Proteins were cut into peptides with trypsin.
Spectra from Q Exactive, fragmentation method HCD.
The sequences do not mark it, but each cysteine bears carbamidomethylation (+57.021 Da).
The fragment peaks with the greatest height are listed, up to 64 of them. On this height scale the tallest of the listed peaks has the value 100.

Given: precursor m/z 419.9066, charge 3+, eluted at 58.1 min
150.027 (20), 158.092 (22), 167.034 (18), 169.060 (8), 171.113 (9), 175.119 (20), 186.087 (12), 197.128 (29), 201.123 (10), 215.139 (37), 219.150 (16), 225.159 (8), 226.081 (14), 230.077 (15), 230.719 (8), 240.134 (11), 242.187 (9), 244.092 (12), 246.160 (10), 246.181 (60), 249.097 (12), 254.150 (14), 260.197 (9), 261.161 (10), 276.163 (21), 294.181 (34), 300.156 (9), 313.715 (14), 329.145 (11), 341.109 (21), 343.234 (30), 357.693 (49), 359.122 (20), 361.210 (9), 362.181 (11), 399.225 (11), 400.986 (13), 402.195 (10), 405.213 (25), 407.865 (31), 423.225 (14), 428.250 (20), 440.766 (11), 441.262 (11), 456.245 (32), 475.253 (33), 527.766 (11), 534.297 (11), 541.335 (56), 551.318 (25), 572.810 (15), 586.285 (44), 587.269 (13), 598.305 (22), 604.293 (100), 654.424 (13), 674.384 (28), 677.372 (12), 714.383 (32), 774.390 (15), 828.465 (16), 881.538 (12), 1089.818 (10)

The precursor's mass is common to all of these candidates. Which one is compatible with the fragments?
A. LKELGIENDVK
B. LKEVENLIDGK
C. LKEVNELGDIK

Best fit: A

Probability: 99%
Peak labels:
y_2 246.181
y_3 361.210
y_4 475.253
y_5 604.293
y_7 774.390
y_10 2+ 572.810
b_2 242.187
b_5 541.335
b_6 654.424
y_5-H2O 586.285
y_5-NH3 587.269
b_2-NH3 225.159
a_3 343.234
internal ELG 300.156
internal NDV 329.145
internal END-H2O 341.109
internal END 359.122
internal KELG 428.250